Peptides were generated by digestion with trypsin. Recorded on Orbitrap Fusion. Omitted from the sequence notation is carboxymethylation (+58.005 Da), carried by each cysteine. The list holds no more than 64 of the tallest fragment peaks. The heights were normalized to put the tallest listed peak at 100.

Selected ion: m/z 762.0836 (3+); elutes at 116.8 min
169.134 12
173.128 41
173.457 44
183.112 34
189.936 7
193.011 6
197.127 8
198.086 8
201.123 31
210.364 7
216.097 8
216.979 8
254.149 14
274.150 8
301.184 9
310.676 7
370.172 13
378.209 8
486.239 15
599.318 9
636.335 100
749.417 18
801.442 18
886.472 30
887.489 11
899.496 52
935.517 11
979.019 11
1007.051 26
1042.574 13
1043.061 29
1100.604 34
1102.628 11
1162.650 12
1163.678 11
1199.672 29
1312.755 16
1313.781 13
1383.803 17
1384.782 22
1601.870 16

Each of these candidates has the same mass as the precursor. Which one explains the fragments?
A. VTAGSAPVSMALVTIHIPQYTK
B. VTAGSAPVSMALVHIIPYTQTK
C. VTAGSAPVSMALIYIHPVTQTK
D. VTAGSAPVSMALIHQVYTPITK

A
Matched ions (b and y): 13 for A, 10 for B, 9 for C and 9 for D.

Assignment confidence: 0.99
Peak annotations: y5 636.335 | y6 749.417 | y7 886.472 | y9 1100.604 | y10 1199.672 | y11 1312.755 | y12 1383.803 | y14 1601.870 | y14 2+ 801.442 | y16 2+ 899.496 | y19 2+ 1007.051 | y20 2+ 1042.574 | b2 201.123 | b2-H2O 183.112 | b3-H2O 254.149 | a2 173.128 | internal PV-CO 169.134 | internal PV 197.127 | internal AGS-H2O 198.086 | internal AGS 216.097 | internal PVSMA 486.239 | internal PVSMAL 599.318